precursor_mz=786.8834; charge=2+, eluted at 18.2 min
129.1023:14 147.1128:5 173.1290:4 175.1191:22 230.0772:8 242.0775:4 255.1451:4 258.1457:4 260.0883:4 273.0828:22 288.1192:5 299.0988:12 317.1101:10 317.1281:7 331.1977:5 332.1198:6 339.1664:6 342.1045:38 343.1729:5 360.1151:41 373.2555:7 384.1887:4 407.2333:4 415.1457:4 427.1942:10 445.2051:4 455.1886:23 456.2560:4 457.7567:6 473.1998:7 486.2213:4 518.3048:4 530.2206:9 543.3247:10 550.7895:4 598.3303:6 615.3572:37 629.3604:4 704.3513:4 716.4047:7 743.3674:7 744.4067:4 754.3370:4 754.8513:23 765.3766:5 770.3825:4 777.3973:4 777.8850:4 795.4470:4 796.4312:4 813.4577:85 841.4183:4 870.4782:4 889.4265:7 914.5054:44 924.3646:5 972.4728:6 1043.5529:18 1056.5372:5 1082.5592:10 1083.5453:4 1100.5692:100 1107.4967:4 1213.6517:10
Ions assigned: 175.1191 -> y1 | 518.3048 -> y5 | 615.3572 -> y6 | 716.4047 -> y7 | 813.4577 -> y8 | 407.2333 -> y8^2 | 914.5054 -> y9 | 457.7567 -> y9^2 | 1043.5529 -> y10 | 1100.5692 -> y11 | 550.7895 -> y11^2 | 1213.6517 -> y12 | 273.0828 -> b3 | 360.1151 -> b4 | 473.1998 -> b5 | 530.2206 -> b6 | 598.3303 -> y6-NH3 | 795.4470 -> y8-H2O | 796.4312 -> y8-NH3 | 1082.5592 -> y11-H2O | 1083.5453 -> y11-NH3 | 342.1045 -> b4-H2O | 455.1886 -> b5-H2O | 332.1198 -> a4 | 445.2051 -> a5 | 777.8850 -> precursor-H2O^2 | 242.0775 -> internal-GDS-H2O | 258.1457 -> internal-SIG | 260.0883 -> internal-GDS | 288.1192 -> internal-GET
Candidate: [Carbamyl]-GGDSIGETPTPGASKR
Probability: 99%
Lower-ranked matches: nothing close
PTMs: carbamylation on the N-terminus
Monoisotopic mass: 1571.7540 Da
Precursor mass error: -1.1 ppm
Share of listed intensity explained: 71%
Organism: Homo sapiens
Measured neutral mass: 1571.752 Da
Stretches of unproven order: G1-D3, G12-K15

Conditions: Sample organism: Homo sapiens. The sample: clinical group: histologically normal; time: adult; material: natural killer cells; extract: basic reversed-phase peptide fractionation; method: basic reversed-phase fractionation, LTQ Orbitrap Elite; fraction: 02. Proteolytic enzyme: trypsin. Fragmentation by HCD.